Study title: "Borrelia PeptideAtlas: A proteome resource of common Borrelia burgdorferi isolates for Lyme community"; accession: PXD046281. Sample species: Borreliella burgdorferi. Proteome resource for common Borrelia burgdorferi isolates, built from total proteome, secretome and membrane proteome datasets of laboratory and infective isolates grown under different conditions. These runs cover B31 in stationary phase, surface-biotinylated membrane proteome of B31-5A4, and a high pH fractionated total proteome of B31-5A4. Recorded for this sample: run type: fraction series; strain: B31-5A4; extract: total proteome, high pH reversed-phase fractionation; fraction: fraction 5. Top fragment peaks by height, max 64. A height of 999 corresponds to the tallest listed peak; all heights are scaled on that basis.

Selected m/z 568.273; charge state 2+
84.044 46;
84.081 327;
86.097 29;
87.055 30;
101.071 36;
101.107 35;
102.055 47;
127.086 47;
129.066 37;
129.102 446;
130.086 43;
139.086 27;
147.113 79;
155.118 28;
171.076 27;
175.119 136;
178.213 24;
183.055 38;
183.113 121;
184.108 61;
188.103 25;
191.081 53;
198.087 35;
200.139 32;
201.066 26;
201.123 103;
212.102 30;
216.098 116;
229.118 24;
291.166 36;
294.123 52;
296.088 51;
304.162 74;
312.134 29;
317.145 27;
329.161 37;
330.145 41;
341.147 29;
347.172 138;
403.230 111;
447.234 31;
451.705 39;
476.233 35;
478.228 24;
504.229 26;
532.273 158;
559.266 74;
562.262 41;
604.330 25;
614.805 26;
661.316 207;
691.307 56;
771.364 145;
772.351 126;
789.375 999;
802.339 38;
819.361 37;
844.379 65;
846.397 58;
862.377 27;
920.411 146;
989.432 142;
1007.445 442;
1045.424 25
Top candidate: KSEN[+0.9840]PKM[+15.9949]ER
Confidence: 99%
PTMs: deamidation on N4 and oxidation on M7
Elemental formula: C45H78N14O18S
Calculated monoisotopic mass: 1134.5339 Da
Intensity explained: 28%
Bond coverage: 4 of 8
Observed mass: 1134.531 Da
Residues the ladder does not order: E3-M7
Fragment annotation:
175.12,y1
304.16,y2
920.41,y7
1007.45,y8
504.23,y8^2+
562.26,y4-NH3
451.71,y7-H2O^2+
989.43,y8-H2O
101.11,a1
559.27,parent-H2O^2+
84.04,E-H2O immonium
84.08,K-NH3 immonium
102.06,E immonium